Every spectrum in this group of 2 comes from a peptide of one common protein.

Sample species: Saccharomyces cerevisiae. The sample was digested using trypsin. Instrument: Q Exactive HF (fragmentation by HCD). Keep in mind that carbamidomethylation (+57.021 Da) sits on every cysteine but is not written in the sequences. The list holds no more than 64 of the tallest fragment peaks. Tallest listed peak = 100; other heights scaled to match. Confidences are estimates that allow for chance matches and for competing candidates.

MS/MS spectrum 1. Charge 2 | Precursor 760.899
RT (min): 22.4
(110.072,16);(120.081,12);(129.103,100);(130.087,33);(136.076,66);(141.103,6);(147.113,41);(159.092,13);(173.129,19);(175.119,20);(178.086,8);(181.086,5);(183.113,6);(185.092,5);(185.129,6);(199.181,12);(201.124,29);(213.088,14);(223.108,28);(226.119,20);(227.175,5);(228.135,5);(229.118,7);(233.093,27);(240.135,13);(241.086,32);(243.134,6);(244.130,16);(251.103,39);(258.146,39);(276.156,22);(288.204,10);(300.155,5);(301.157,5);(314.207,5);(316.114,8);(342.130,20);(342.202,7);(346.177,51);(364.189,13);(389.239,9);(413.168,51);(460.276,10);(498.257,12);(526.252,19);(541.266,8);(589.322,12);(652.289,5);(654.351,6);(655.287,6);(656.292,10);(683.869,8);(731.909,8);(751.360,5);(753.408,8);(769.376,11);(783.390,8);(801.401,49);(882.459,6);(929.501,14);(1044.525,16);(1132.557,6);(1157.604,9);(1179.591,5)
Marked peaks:
| m/z | ion |
|---|---|
| 147.113 | y_1 |
| 276.156 | y_2 |
| 389.239 | y_3 |
| 460.276 | y_4 |
| 589.322 | y_5 |
| 801.401 | y_7 |
| 929.501 | y_8 |
| 1044.525 | y_9 |
| 1157.604 | y_10 |
| 251.103 | b_2 |
| 364.189 | b_3 |
| 1132.557 | b_10 |
| 129.103 | y_1-H2O |
| 130.087 | y_1-NH3 |
| 258.146 | y_2-H2O |
| 783.390 | y_7-H2O |
| 233.093 | b_2-H2O |
| 346.177 | b_3-H2O |
| 223.108 | a_2 |
| 173.129 | int. SL-CO |
| 183.113 | int. SL-H2O |
| 185.092 | int. PD-CO |
| 185.129 | int. AI |
| 199.181 | int. LL-CO |
| 201.124 | int. SL |
| 213.088 | int. PD |
| 227.175 | int. LL |
| 229.118 | int. LD |
| 243.134 | int. IE |
| 244.130 | int. DK |
| 314.207 | int. SLL |
| 316.114 | int. DEA |
| 342.130 | int. PDE |
| 342.202 | int. LLD |
| 413.168 | int. PDEA |
| 526.252 | int. PDEAI |
| 136.076 | immonium Y |
Likeliest peptide: YSLLDKPDEAIEK
P(correct): 0.99

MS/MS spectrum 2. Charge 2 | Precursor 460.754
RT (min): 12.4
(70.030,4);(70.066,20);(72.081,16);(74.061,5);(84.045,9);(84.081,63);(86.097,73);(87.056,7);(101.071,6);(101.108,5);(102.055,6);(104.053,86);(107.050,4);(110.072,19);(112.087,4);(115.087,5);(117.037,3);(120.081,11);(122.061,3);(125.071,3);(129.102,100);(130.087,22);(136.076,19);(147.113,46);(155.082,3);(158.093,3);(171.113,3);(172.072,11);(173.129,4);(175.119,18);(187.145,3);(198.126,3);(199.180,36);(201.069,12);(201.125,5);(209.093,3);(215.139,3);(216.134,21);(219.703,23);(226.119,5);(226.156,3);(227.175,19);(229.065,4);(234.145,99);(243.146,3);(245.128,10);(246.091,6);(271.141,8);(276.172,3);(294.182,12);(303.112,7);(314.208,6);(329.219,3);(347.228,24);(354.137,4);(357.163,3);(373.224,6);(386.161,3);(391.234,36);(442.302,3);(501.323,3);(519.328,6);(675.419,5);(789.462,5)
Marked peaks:
| m/z | ion |
|---|---|
| 147.113 | y_1 |
| 294.182 | y_2 |
| 391.234 | y_3 |
| 519.328 | y_4 |
| 675.419 | y_6 |
| 789.462 | y_7 |
| 246.091 | b_2 |
| 303.112 | b_3 |
| 129.102 | y_1-H2O |
| 130.087 | y_1-NH3 |
| 276.172 | y_2-H2O |
| 373.224 | y_3-H2O |
| 229.065 | b_2-NH3 |
| 271.141 | int. NGV |
| 70.066 | immonium P |
| 72.081 | immonium V |
| 84.081 | immonium K-NH3 |
| 87.056 | immonium N |
| 101.108 | immonium K |
| 104.053 | immonium M |
| 120.081 | immonium F |
Likeliest peptide: MNGVKPFK
P(correct): 0.99

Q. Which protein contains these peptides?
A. Fatty acid synthase subunit beta (FAS1, P07149).